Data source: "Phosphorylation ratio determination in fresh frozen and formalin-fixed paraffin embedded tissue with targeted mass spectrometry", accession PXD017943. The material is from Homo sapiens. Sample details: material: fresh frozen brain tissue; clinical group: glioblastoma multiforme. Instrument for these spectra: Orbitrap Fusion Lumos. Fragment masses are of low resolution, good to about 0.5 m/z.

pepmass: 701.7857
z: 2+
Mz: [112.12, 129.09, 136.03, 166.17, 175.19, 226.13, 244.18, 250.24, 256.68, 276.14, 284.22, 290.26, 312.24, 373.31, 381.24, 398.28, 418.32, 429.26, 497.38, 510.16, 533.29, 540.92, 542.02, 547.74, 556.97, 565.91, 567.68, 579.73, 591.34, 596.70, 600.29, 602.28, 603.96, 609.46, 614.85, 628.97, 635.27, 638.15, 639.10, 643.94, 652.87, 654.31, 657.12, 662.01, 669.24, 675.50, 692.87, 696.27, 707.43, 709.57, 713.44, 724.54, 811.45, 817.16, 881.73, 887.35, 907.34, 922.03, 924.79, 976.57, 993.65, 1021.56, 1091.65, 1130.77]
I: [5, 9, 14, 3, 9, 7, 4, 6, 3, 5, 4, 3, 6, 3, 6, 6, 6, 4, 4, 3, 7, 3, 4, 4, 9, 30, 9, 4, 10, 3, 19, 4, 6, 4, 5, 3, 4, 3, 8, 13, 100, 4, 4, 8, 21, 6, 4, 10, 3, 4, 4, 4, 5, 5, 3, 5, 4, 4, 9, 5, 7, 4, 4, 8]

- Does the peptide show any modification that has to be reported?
  Yes, record phosphorylation on S4.

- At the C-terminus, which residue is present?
  That is arginine (R).

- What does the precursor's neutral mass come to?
  1401.557 Da = 2 × (m/z − 1.00728).

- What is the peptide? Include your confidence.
    SSHS(+79.97)LDYDKDR: 99%

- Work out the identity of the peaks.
  290.26 is y2+ +DR | 418.32 is y3+ +K | 533.29 is y4+ +D | 696.27 is y5+ +Y | 811.45 is y6+ +D | 1091.65 is y8+ +S(+79.97)L | 312.24 is b3+ +SSH | 707.43 is b6+ +S(+79.97)LD | 993.65 is y8-H3PO4+ | 381.24 is b4-H3PO4+ | 887.35 is b8-H3PO4+ | 284.22 is a3+ | 175.19 is b2+ or y1+ | 565.91 is b10-H3PO4++ or y9-H3PO4++ | 652.87 is prec-H3PO4++ | 692.87 is prec-H2O++ | 136.03 is imm. Y

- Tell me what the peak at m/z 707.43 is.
  The ion b6+ accounts for m/z 707.43: the first 6 residues (SSHSLD), charge 1+.

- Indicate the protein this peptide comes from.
  Protein TASOR (TASOR, Q9UK61), residues 670 to 680.

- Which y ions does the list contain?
  y2, y3, y4, y5, y6 and y8.